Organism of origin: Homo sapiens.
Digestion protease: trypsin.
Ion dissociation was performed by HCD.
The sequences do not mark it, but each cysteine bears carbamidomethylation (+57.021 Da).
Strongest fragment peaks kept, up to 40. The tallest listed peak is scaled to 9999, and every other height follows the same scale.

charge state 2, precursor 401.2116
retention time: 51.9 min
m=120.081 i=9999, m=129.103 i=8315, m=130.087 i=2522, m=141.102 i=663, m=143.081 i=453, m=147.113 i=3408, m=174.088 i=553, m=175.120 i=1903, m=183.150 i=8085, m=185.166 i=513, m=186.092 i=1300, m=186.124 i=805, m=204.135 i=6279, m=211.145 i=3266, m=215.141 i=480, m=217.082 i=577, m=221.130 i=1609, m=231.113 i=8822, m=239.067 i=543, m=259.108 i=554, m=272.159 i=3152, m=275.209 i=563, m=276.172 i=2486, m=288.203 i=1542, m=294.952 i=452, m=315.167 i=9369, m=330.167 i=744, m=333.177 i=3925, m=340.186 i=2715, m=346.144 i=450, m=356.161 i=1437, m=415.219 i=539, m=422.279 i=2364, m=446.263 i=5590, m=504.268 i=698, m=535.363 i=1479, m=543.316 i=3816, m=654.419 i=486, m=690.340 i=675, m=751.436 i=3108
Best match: [Gln->pyro-Glu]-QFPIEGK
Est. probability: 0.99
Modified residues: cyclisation to pyroglutamate on the N-terminus
Elemental formula: C38H56N8O11
Precursor mass error: +2.2 ppm
Precursor neutral mass: 800.409 Da
Residues whose order the peaks leave open: Q1-F2
Ions assigned: 147.11 = y1 +K, 204.14 = y2 +G, 333.18 = y3 +E, 446.26 = y4 +I, 543.32 = y5 +P, 272.16 = y5²⁺, 259.11 = b2 +[Gln->pyro-Glu]-QF, 356.16 = b3 +P, 129.10 = y1-H2O, 130.09 = y1-NH3, 186.12 = y2-H2O, 315.17 = y3-H2O, 231.11 = a2, 183.15 = int PI-CO, 211.15 = int PI, 340.19 = int PIE, 120.08 = Imm-F